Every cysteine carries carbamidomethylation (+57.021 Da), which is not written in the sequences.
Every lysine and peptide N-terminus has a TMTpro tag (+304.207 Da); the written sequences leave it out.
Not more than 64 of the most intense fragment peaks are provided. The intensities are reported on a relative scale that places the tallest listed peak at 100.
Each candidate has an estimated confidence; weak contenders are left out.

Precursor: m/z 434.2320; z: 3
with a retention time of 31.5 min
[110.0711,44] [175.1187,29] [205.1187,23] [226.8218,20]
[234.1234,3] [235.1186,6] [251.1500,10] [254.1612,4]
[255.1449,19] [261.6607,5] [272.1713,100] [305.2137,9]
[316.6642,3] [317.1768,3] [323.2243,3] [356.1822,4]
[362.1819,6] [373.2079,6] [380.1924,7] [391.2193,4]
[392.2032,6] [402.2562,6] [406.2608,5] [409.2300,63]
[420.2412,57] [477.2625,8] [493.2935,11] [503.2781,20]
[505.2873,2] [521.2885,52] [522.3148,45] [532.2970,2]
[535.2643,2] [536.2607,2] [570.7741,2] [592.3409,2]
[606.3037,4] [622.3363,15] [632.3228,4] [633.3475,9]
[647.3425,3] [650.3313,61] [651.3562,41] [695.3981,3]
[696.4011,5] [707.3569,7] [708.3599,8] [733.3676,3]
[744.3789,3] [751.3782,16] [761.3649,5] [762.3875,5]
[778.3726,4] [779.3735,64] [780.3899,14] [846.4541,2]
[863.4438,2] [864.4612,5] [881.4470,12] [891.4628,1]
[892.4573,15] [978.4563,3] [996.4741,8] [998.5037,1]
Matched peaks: 175.1187 -> y1; 272.1713 -> y2; 409.2300 -> y3; 205.1187 -> y3^2; 522.3148 -> y4; 261.6607 -> y4^2; 651.3562 -> y5; 881.4470 -> y7; 420.2412 -> b1; 521.2885 -> b2; 650.3313 -> b3; 779.3735 -> b4; 892.4573 -> b5; 254.1612 -> y2-H2O; 255.1449 -> y2-NH3; 391.2193 -> y3-H2O; 392.2032 -> y3-NH3; 505.2873 -> y4-NH3; 633.3475 -> y5-H2O; 317.1768 -> y5-H2O^2; 762.3875 -> y6-H2O; 863.4438 -> y7-H2O; 503.2781 -> b2-H2O; 632.3228 -> b3-H2O; 761.3649 -> b4-H2O; 493.2935 -> a2; 622.3363 -> a3; 751.3782 -> a4; 864.4612 -> a5; 235.1186 -> internal-HP; 251.1500 -> internal-LH; 362.1819 -> internal-ELH-H2O; 380.1924 -> internal-ELH; 110.0711 -> imm. H; 305.2137 -> whole tag
Likeliest peptide: DTEELHPR (firm, 99%)
Mods: only the fixed ones; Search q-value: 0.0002; Precursor neutral mass: 1299.674 Da

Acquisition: Enzyme: trypsin. Recorded on Orbitrap Fusion Lumos.